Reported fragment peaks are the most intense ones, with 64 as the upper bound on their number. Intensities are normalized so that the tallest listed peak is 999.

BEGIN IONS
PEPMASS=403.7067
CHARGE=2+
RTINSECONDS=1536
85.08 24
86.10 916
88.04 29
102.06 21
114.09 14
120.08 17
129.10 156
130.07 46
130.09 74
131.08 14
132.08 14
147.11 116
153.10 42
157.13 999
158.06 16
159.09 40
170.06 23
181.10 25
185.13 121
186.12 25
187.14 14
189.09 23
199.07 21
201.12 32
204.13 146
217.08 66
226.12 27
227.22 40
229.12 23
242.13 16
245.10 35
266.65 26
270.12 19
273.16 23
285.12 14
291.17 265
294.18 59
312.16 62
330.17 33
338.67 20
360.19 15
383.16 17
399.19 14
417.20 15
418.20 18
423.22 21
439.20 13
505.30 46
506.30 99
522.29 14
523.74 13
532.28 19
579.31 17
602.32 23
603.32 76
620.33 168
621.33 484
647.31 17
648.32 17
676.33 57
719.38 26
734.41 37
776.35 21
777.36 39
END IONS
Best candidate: SAS[Dehydrated]GVEFK
Estimated confidence: very low
Alternative assignments: S[Dehydrated]ASGVEFK [very low]
Positional isomers that this scan does not fully resolve.
Identified fragments (top candidate): y(1)-H2O+ 129.10; y(1)+ 147.11; y(1)-NH3+ 130.09; y(2)+ 294.18; y(7)+ 719.38; y(3)+ 423.22; E immonium 102.06; y(5)+ 579.31; F immonium 120.08; y(7)++ 360.19; b(4)+ 285.12; y(4)+ 522.29; a(2)+ 131.08

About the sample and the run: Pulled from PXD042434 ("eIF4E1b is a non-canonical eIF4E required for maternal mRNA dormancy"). The material is from Danio rerio. Cleavage enzyme: trypsin. For these spectra the fragmentation method was HCD.